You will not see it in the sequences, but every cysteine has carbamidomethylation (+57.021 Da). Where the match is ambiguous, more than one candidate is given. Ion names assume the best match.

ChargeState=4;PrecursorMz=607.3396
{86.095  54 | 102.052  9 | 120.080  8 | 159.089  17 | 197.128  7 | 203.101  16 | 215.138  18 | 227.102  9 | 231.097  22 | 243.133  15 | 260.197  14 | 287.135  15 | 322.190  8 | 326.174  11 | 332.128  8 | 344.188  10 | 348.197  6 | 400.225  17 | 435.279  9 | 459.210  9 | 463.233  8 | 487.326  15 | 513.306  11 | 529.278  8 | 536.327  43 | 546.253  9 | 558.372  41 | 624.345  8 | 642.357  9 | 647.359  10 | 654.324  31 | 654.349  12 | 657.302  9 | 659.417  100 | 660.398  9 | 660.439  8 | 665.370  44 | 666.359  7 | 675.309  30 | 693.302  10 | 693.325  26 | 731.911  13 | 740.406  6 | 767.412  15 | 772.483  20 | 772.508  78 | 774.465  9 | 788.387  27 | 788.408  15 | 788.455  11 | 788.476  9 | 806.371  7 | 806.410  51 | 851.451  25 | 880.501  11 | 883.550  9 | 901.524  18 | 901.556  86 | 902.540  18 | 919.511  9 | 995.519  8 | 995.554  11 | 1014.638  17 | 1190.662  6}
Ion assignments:
ion	m/z
y2	322.190
y3	435.279
y4	536.327
y5	665.370
y6	851.451
b6	654.324
b7	767.412
b8	880.501
b9	995.519
b13^2	731.911
b14^2	788.455
y5-H2O	647.359
internal-PLD	326.174
internal-ETL	344.188
imm. L/I	86.095
imm. F	120.080
Interpretation: GRPLDDIIDKLPEIWETLFR (prob. 0.99)
Matched intensity: 26%; Bonds covered: 10 of 19; Residues whose order the peaks leave open: G1-D6, K10-E13, F19-R20

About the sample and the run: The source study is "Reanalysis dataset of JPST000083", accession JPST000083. The biological source of the sample is Homo sapiens. Experimental condition: strain: 414C2 induced pluripotent stem cell line; material: cells. Proteolytic enzyme: trypsin. Instrument of acquisition: TripleTOF 5600.